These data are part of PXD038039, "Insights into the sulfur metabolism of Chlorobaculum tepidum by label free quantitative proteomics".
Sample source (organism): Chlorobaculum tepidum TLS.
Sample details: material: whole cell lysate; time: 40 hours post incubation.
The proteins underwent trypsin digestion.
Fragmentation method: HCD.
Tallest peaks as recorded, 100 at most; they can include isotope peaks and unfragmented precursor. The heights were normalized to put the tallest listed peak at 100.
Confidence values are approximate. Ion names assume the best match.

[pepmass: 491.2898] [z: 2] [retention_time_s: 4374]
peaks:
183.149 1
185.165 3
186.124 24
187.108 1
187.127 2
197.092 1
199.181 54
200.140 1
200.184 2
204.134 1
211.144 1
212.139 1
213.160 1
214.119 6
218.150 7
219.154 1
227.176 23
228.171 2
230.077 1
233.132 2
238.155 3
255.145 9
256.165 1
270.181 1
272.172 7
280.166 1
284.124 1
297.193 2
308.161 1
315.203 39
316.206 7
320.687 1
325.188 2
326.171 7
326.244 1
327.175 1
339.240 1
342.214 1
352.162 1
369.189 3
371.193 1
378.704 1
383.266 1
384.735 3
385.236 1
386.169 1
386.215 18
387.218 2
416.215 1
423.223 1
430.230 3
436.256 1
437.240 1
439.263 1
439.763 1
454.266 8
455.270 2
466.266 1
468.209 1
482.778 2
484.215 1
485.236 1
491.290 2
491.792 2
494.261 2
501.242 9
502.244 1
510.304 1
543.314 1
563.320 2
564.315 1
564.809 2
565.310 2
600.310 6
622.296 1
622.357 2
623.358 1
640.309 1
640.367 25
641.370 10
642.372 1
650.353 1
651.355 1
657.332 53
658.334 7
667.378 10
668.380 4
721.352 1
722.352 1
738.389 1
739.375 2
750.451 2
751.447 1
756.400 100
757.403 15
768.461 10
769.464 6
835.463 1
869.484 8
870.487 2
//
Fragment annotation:
218.150: y2 +AK
315.203: y3 +P
430.230: y4 +D
543.314: y5 +L
640.367: y6 +P
320.687: y6^2
768.461: y7 +K
384.735: y7^2
214.119: b2 +NV
342.214: b3 +K
439.263: b4 +P
667.378: b6 +LD
835.463: b8 +PA
200.140: y2-H2O
297.193: y3-H2O
622.357: y6-H2O
750.451: y7-H2O
197.092: b2-NH3
325.188: b3-NH3
650.353: b6-NH3
186.124: a2
482.778: precursor-NH3^2
491.290: precursor^2
284.124: internal-DPA
326.171: internal-PLD
339.240: internal-KPL
423.223: internal-PLDP
454.266: internal-KPLD
494.261: internal-PLDPA
187.127: a2 M+1
219.154: y2 M+1
316.206: y3 M+1
327.175: internal-PLD M+1
385.236: y7^2 M+1
455.270: internal-KPLD M+1
491.792: precursor^2 M+1
623.358: y6-H2O M+1
641.370: y6 M+1
642.372: y6 M+2
651.355: b6-NH3 M+1
668.380: b6 M+1
751.447: y7-H2O M+1
769.464: y7 M+1
Candidate sequences:
1) NVKPLDPAK - 0.99
Theoretical neutral mass: 980.5655 Da; Backbone bonds with an ion: 7 of 8; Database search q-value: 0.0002; Protein match: Bacteriochlorophyll a protein (fmoA, Q46393); Stretches of unproven order: N1-V2